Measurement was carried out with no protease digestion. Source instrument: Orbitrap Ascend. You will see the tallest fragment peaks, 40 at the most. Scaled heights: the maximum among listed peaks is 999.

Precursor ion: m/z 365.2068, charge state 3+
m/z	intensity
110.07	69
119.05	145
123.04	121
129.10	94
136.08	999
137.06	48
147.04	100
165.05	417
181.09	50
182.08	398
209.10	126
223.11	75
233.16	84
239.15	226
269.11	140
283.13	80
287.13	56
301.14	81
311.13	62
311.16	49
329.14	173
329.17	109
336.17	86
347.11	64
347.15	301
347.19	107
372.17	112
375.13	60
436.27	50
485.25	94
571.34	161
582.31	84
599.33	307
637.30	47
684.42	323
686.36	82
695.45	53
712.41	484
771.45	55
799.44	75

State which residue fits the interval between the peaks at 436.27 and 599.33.
Subtraction gives 163.06, which matches the residue mass of tyrosine (Y) (163.06).

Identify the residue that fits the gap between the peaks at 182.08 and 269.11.
The residue mass of serine (S) is 87.03, which matches the gap of 87.03.

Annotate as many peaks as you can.
immonium H (110.07), immonium Y (136.08), y1 (182.08), internal HA (209.10), y2 (269.11), internal HAY (372.17), b4 (436.27), internal HAYI (485.25), a5 (571.34), b5-17 (582.31), b5 (599.33), a6 (684.42), b6 (712.41)

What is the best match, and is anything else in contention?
{"KVHAYIISY": "99%"}

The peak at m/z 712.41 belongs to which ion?
The peak at m/z 712.41 comes from b6, that is, the first 6 residues (KVHAYI), charge 1+.